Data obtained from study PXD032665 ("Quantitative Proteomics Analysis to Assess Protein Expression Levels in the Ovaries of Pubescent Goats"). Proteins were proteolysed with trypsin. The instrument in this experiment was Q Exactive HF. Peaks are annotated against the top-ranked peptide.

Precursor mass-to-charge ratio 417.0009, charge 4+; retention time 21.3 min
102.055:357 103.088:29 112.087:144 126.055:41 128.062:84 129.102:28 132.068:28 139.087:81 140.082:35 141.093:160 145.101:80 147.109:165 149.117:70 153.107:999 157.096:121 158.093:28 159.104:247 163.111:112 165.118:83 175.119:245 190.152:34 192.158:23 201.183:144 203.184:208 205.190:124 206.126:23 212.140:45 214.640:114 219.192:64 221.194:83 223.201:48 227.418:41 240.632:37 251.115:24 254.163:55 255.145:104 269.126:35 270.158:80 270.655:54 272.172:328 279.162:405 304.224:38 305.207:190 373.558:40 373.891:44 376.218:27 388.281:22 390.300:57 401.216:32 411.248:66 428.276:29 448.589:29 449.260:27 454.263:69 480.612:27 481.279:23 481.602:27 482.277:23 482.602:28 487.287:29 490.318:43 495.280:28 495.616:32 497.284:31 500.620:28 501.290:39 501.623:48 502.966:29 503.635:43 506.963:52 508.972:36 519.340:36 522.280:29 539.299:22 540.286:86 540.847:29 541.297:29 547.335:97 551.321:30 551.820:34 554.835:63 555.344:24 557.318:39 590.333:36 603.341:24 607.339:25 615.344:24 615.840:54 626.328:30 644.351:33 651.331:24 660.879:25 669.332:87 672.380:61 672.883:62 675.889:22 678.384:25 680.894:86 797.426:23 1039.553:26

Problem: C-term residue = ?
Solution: That is arginine (R).

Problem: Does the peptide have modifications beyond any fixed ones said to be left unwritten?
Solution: Yes; an iTRAQ 8-plex tag on the N-terminus and an iTRAQ 8-plex tag on K3.

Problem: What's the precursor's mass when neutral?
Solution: That works out to 1663.974 Da: (m/z − 1.00728) × 4.

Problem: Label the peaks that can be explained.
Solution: {"279.162": "y4 2+", "102.055": "immonium E", "272.172": "y2", "175.119": "y1", "112.087": "immonium R-NH3", "214.640": "y3 2+", "255.145": "y2-NH3", "547.335": "b2", "669.332": "y5-NH3", "540.286": "y4-NH3", "270.158": "y4-H2O 2+", "411.248": "y3-NH3", "390.300": "a1", "254.163": "y2-H2O", "615.840": "y7-NH3 2+", "373.891": "y6 3+ 13C", "490.318": "b3 2+", "373.558": "y6 3+", "557.318": "y4", "519.340": "a2", "551.820": "y6-NH3 2+ 13C", "551.321": "y6-NH3 2+", "428.276": "y3", "158.093": "y1-NH3", "615.344": "y7-H2O 2+", "206.126": "y3-NH3 2+", "539.299": "y4-H2O"}

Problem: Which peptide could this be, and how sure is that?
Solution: [iTRAQ8plex]-LEK[iTRAQ8plex]EERPR 99%

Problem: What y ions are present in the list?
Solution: y1, y2, y3, y4 and y6.